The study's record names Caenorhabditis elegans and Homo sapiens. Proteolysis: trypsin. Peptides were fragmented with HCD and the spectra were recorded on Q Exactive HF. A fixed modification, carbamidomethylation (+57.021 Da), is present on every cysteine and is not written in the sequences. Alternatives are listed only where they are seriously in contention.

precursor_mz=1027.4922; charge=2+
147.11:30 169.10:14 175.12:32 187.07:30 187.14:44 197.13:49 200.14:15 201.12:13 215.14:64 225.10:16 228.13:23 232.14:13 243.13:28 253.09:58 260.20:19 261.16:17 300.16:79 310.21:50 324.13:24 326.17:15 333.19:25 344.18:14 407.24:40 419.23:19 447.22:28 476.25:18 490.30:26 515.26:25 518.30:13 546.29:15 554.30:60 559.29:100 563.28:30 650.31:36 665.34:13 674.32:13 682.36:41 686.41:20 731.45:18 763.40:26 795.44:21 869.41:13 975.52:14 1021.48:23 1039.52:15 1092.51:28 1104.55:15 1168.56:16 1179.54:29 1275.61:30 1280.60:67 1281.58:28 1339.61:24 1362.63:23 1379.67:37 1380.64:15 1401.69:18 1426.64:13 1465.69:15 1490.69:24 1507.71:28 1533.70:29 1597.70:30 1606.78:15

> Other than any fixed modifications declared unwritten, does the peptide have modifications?
Yes, record oxidation on M16.

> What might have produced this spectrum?
LTLEGNSGNEEDIQFM(ox)IK - near certain

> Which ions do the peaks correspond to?
b2 215.14, y4 554.30, b3-H2O 310.21, b2-H2O 197.13, a2 187.14, y5 682.36, y3 407.24, y14 1597.70, y1 147.11, y4-CH4SO 490.30, y11 1339.61, y6 795.44, y2 260.20, y6-CH4SO 731.45, y9 1168.56, y8 1039.52, internal TLE-H2O 326.17, internal TLE 344.18, y8-CH4SO 975.52, b9-NH3 869.41, y5-NH3 665.34, y12 1426.64
Probable co-eluting peptide: GELFVQVTSAEELSSSNQK, charge 2, m/z 1027.02; its peaks: b2 187.07, b3 300.16, b4 447.22, y4 476.25, b5 546.29, y5 563.28, y6 650.31, y7 763.40, y9 1021.48, y10 1092.51, y12 1280.60, y13 1379.67